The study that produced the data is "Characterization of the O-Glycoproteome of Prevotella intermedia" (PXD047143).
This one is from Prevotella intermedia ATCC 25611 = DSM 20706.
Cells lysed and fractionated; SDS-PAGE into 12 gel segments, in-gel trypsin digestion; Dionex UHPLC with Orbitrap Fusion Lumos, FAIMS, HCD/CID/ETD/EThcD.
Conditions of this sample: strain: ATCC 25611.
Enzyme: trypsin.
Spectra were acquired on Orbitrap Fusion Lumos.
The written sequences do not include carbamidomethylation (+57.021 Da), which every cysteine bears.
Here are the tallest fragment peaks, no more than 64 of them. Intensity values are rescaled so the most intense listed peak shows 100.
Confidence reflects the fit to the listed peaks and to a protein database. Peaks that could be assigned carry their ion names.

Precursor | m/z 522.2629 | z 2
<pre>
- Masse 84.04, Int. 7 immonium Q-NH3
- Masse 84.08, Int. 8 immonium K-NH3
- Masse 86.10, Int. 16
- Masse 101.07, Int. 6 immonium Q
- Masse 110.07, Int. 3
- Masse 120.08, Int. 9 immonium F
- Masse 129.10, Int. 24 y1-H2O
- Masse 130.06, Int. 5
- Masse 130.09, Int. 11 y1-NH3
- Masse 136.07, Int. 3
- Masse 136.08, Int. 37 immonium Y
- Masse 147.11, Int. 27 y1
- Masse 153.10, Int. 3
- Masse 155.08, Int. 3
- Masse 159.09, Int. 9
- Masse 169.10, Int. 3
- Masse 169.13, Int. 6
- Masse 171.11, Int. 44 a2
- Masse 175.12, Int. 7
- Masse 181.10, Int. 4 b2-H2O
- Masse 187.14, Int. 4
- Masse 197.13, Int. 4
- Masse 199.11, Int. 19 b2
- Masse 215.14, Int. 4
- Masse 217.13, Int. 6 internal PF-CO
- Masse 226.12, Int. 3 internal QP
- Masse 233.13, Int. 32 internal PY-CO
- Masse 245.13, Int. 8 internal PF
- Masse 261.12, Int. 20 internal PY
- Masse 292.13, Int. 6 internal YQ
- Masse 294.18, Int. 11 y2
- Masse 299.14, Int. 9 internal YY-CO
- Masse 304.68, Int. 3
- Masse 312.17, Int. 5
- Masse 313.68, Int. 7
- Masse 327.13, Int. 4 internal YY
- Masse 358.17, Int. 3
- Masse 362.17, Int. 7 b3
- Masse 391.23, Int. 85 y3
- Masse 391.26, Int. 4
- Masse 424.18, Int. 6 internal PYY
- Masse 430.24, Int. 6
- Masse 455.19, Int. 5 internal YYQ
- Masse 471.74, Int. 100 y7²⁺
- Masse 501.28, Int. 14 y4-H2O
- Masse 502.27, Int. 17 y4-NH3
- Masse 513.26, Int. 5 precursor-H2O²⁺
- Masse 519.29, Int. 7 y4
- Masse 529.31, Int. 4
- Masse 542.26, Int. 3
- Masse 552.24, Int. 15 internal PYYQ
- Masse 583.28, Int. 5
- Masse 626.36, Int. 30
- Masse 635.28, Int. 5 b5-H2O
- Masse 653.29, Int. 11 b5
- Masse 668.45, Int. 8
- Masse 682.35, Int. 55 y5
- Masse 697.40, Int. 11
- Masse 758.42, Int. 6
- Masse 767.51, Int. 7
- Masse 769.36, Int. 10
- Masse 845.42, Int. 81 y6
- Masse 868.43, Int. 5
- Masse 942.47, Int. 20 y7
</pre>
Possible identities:
* TPYYQPFK | 99%
PTMs: none | Chemical formula: C52H70N10O13 | Precursor error: -1.1 ppm | Bond coverage: 7 of 7 | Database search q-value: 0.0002 | Order not fixed by the main ion series: none